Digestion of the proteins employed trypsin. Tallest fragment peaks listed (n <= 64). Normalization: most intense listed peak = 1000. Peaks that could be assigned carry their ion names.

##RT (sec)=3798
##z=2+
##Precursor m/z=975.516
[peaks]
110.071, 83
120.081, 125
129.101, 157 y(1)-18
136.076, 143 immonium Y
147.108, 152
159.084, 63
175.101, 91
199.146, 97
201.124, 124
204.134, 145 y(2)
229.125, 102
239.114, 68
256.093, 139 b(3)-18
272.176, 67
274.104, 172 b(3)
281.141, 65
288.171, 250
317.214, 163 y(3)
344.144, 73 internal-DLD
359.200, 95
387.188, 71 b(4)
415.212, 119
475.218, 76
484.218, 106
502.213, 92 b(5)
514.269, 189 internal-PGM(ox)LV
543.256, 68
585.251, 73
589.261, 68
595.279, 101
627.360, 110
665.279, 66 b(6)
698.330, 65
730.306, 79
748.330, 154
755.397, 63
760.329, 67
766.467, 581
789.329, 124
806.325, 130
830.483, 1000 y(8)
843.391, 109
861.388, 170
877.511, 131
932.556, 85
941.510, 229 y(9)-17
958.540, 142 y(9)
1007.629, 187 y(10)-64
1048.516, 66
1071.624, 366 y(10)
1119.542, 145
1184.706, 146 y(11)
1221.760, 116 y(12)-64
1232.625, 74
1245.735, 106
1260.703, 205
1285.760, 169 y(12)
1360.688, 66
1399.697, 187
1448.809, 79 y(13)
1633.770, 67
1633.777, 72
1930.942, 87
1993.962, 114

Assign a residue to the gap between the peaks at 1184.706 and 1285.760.
Delta = 101.054; match: threonine (T) (residue mass 101.048).

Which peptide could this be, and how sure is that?
GTDLDYTILQPGM(ox)LVLGK - 98%